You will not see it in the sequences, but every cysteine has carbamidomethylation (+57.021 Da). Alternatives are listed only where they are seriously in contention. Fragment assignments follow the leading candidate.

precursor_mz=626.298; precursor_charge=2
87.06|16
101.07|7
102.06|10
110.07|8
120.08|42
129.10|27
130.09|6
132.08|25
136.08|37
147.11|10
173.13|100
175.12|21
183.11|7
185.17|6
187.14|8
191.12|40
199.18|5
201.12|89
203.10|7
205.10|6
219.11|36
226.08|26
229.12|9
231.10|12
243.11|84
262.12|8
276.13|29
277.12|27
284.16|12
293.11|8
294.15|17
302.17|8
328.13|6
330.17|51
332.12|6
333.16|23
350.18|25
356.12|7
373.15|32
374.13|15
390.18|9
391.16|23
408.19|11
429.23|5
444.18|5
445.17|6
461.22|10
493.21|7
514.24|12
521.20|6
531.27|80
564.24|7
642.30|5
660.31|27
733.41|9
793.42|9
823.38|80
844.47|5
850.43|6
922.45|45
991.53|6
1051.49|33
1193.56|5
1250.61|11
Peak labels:
175.12  y1+ +R
531.27  y4+ +PMQ
660.31  y5+ +E
823.38  y6+ +Y
922.45  y7+ +V
1051.49  y8+ +E
201.12  b2+ +SL
330.17  b3+ +E
429.23  b4+ +V
514.24  y4-NH3+
642.30  y5-H2O+
183.11  b2-H2O+
173.13  a2+
302.17  a3+
229.12  EV internal
293.11  YE internal
101.07  Imm-Q
102.06  Imm-E
136.08  Imm-Y
Candidate sequences:
1. SLEVYEPMQR	0.90
Formula: C54H86N14O18S
Share of listed intensity explained: 47%
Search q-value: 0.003
Protein's organism: Sordaria macrospora
Neutral mass: 1250.581 Da

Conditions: The origin of the sample is Sordaria macrospora. Proteolysis was carried out with trypsin. Which instrument? Q Exactive HF. Multiply charged fragments may be listed at their singly charged m/z, since the data were charge-deconvoluted.